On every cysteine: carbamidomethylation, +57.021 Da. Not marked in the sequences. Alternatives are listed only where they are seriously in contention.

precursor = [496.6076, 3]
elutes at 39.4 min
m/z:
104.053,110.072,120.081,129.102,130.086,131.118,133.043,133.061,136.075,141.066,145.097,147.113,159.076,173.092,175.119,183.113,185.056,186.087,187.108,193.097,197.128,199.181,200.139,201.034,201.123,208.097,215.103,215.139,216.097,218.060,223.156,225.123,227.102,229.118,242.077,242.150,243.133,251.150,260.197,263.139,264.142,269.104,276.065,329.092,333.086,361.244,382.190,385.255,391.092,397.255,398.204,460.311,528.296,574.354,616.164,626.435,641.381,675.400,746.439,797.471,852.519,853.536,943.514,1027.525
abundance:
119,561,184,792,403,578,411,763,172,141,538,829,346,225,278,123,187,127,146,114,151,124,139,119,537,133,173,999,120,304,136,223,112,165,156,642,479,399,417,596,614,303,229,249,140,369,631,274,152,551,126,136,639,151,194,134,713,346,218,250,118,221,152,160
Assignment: LQVDAGGTATNVTLK
Est. probability: 0.99
Modified residues: none | Precursor error: +1.2 ppm | Matched intensity: 23% | Cleavages seen: 8 of 14 | From protein: Antigen 43 (flu, P39180)
Annotated peaks: 147.113: y1, 260.197: y2, 361.244: y3, 460.311: y4, 574.354: y5, 675.400: y6, 746.439: y7, 242.150: b2, 129.102: y1-H2O, 130.086: y1-NH3, 943.514: y10-H2O, 225.123: b2-NH3
Probable co-eluting peptide: IEGCDDGVIMHLK [z=3] - 243.133: b2, 397.255: y3, 528.296: y4, 641.381: y5, 797.471: y7, 1027.525: y9

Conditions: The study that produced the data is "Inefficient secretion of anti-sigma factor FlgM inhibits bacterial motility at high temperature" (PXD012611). Sample from Escherichia coli. Sample conditions: run type: fraction series; material: cells; pool: peptides of all growth temperatures (37°C and 42°C); extract: high pH reversed-phase peptide fraction. Proteolysis: trypsin. Note that the instrument was Q Exactive.